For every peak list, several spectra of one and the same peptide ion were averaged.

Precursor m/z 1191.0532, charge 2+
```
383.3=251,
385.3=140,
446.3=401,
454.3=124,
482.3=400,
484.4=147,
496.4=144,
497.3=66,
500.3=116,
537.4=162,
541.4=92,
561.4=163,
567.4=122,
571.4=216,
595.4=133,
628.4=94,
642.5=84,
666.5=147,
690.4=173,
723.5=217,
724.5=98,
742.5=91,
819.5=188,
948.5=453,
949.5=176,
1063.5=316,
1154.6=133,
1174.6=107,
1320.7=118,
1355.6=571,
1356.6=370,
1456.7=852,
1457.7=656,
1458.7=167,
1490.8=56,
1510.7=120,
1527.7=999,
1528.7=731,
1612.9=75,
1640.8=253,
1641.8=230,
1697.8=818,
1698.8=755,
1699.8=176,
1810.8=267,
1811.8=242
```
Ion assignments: 446.3 (y4+), 561.4 (y5+ +D), 690.4 (y6+ +E), 819.5 (y7+ +E), 948.5 (y8+ +E), 1063.5 (y9+ +D), 1355.6 (y11+ +YE), 1456.7 (y12+ +T), 1527.7 (y13+ +A), 1640.8 (y14+ +L), 1697.8 (y15+ +G), 1810.8 (y16+ +L), 571.4 (b6+), 1174.6 (y10-H2O+), 1510.7 (y13-NH3+), 666.5 (b7-H2O+), 723.5 (b8-H2O+), 724.5 (b8-H2O+ M+1), 949.5 (y8+ M+1), 1356.6 (y11+ M+1), 1457.7 (y12+ M+1), 1528.7 (y13+ M+1), 1641.8 (y14+ M+1), 1698.8 (y15+ M+1), 1811.8 (y16+ M+1)
Leading candidate: AEVASLLGLATYEDEEEDEAAR - high, 99%
Modified residues: none
Molecular formula: C100H157N25O42
Theoretical neutral mass: 2380.0918 Da
Backbone bonds with an ion: 12 of 21
Order not shown by the fragments: A1-L6, Y12-E13, E19-R22

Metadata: Species: Zea mays. The technique used to fragment the peptides was HCD. The fragment scans are low resolution (about ±0.5 m/z).